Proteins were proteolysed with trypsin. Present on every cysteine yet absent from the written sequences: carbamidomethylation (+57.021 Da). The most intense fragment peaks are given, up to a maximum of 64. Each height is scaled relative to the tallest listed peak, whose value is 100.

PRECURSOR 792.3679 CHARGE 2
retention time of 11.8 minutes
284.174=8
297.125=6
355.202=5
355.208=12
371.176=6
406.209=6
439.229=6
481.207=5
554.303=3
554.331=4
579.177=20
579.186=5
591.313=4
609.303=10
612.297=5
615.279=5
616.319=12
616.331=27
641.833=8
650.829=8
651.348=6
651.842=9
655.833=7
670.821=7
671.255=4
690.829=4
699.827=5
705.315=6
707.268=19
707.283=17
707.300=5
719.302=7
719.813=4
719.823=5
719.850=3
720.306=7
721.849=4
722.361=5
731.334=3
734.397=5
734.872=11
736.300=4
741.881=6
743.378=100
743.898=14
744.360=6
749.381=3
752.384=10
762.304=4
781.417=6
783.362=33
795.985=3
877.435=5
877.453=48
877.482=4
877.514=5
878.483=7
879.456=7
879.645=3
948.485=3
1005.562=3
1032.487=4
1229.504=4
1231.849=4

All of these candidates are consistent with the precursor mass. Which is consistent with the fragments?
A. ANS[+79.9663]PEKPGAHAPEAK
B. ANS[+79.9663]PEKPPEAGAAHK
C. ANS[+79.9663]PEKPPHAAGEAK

B. b and y ion matches: 8 for A, 12 for B and 8 for C.

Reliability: 99%
Labelled peaks:
- prec-H3PO4++, 743.378
- y9+, 877.453
- prec-H2O++, 783.362
- y12++, 616.331
- b5+, 579.177
- b6+, 707.283
- y3+, 355.208
- b6-H3PO4+, 609.303
- y13-H3PO4++, 650.829
- y2+, 284.174
- b14++, 719.302
- y9++, 439.229
- b5-H3PO4+, 481.207
- y13++, 699.827
- b12+, 1229.504
- y13-H2O++, 690.829
- y10+, 1005.562
- y6+, 554.303